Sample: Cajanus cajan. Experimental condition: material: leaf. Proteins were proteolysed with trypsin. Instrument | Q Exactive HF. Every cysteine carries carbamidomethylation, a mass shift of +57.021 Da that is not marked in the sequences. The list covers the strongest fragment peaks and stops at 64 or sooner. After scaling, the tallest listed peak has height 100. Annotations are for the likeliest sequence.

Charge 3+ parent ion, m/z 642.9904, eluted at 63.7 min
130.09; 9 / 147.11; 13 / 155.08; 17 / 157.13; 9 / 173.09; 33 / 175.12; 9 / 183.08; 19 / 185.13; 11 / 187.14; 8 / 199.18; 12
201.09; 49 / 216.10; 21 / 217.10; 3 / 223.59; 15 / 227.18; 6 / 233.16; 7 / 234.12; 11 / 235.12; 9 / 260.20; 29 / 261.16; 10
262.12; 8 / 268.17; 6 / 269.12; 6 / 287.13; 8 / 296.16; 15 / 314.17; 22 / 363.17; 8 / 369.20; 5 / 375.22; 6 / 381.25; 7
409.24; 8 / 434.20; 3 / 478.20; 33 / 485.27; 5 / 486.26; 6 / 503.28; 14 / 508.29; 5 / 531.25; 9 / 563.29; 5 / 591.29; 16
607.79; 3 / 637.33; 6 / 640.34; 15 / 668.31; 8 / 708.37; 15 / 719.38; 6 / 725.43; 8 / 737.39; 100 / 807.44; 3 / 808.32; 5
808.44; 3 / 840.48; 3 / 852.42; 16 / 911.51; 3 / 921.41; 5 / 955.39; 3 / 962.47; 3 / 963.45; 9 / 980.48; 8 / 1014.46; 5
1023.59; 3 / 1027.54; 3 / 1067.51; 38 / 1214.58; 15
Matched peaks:
  130.09 y1-NH3
  147.11 y1
  157.13 internal AL-CO
  173.09 a2
  183.08 b2-H2O
  185.13 internal AL
  199.18 internal LL-CO
  201.09 b2
  216.10 internal TN
  227.18 internal LL
  234.12 internal NF-CO
  235.12 internal PH
  260.20 y2
  262.12 internal NF
  269.12 internal ATN-H2O
  287.13 internal ATN
  296.16 b3-H2O
  314.17 b3
  363.17 internal TNF
  369.20 y6²⁺
  375.22 y3
  409.24 b4-H2O
  434.20 internal ATNF
  478.20 internal QDPH
  485.27 y4-H2O
  486.26 y4-NH3
  503.28 y4
  591.29 internal PHQDI
  607.79 y10²⁺
  640.34 y5
  719.38 y6-H2O
  737.39 y6
  852.42 y7
  962.47 y8-H2O
  963.45 y8-NH3
  980.48 y8
  1067.51 y9
  1214.58 y10
Top hit: EALLATNFSQDPHQDIK (prob. 99%)
Elemental formula: C84H131N23O29
Mass error: +0.6 ppm
Share of listed intensity explained: 78%
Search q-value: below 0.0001
Protein match: 3-hydroxyisobutyryl-CoA hydrolase (KK1_016091, A0A151T3H3)
Location: 245-261
Species: Cajanus cajan
Observed mass: 1925.949 Da